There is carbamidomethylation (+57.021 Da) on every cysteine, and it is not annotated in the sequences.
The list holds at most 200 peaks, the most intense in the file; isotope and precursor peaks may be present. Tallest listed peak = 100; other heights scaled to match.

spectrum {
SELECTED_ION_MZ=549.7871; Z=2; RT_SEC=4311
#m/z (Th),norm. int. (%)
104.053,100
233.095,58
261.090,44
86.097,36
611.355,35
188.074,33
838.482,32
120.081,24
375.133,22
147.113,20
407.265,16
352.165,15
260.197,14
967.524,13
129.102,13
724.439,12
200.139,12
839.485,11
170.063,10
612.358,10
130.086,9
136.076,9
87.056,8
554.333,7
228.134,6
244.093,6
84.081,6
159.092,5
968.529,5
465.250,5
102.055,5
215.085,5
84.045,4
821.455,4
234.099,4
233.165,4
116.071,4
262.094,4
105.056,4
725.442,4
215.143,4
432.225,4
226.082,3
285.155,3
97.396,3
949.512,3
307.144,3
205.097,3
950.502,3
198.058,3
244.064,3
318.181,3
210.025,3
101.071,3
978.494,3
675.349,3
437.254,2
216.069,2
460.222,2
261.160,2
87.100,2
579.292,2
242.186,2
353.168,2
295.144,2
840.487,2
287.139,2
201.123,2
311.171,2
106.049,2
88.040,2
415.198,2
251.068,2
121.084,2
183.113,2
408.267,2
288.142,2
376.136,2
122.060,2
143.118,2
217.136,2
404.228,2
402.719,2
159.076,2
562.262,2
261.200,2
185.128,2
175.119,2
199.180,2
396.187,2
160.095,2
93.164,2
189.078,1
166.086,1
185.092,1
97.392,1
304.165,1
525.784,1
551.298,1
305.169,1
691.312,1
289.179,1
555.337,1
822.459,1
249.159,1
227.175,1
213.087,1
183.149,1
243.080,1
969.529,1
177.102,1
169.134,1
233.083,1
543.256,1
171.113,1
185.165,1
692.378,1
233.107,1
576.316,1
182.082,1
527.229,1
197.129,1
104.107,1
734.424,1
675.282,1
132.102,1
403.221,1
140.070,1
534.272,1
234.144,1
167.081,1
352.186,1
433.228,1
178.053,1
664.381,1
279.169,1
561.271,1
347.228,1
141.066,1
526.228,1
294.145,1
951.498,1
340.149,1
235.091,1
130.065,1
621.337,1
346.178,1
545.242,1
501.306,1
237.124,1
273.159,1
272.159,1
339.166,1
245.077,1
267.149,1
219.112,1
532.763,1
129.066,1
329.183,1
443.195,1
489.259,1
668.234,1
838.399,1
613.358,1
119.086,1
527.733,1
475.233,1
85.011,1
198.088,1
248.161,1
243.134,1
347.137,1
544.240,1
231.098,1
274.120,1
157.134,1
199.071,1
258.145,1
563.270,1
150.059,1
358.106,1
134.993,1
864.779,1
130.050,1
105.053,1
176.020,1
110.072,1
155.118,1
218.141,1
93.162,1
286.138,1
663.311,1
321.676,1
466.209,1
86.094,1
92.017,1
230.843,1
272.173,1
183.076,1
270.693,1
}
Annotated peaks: 147.113 y1 +K, 260.197 y2 +L, 407.265 y3 +F, 554.333 y4 +F, 611.355 y5 +G, 724.439 y6 +I, 838.482 y7 +N, 967.524 y8 +E, 261.090 b2 +ME, 375.133 b3 +N, 545.242 b5 +IG, 129.102 y1-H2O, 130.086 y1-NH3, 242.186 y2-H2O, 821.455 y7-NH3, 949.512 y8-H2O, 950.502 y8-NH3, 243.080 b2-H2O, 358.106 b3-NH3, 527.229 b5-H2O, 675.282 b6-NH3, 233.095 a2, 347.137 a3, 143.118 int. IG-CO, 171.113 int. IG, 177.102 int. GF-CO, 200.139 int. NI-CO, 205.097 int. GF, 226.082 int. EN-H2O, 228.134 int. NI, 233.165 int. FL-CO, 244.093 int. EN, 261.160 int. FL, 267.149 int. FF-CO, 285.155 int. NIG, 295.144 int. FF, 318.181 int. IGF, 352.165 int. GFF, 432.225 int. NIGF, 465.250 int. IGFF, 84.045 Imm-E-H2O, 84.081 Imm-K-NH3, 86.097 Imm-L/I, 87.056 Imm-N, 102.055 Imm-E, 104.053 Imm-M, 120.081 Imm-F, 87.100 Imm-L/I 13C, 105.056 Imm-M 13C, 121.084 Imm-F 13C, 234.099 a2 13C, 261.200 y2 13C, 262.094 b2 13C, 353.168 int. GFF 13C, 376.136 b3 13C, 408.267 y3 13C, 433.228 int. NIGF 13C, 555.337 y4 13C, 612.358 y5 13C, 613.358 y5 13C2, 725.442 y6 13C, 822.459 y7-NH3 13C, 839.485 y7 13C, 840.487 y7 13C2, 951.498 y8-NH3 13C, 968.529 y8 13C, 969.529 y8 13C2
Best hit: MENIGFFLK 99%
Formula: C52H79N11O13S; Theoretical neutral mass: 1097.5580 Da; Error: +1.5 ppm; Bond coverage: 8 of 8; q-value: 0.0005; From protein: Transgelin (PLOB_00000053, A0ABN8MNQ7); Residues: 85-93; Measured neutral mass: 1097.560 Da; Cleavage: one end was not made by the enzyme

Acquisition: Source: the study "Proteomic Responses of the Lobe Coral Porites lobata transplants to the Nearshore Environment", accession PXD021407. Sample: Porites lobata. Experimental condition: material: coral fragment; extract: host S9 post-mitochondrial protein fraction, tryptic digest. For digestion, trypsin was used. Instrument and fragmentation method: Q Exactive, HCD.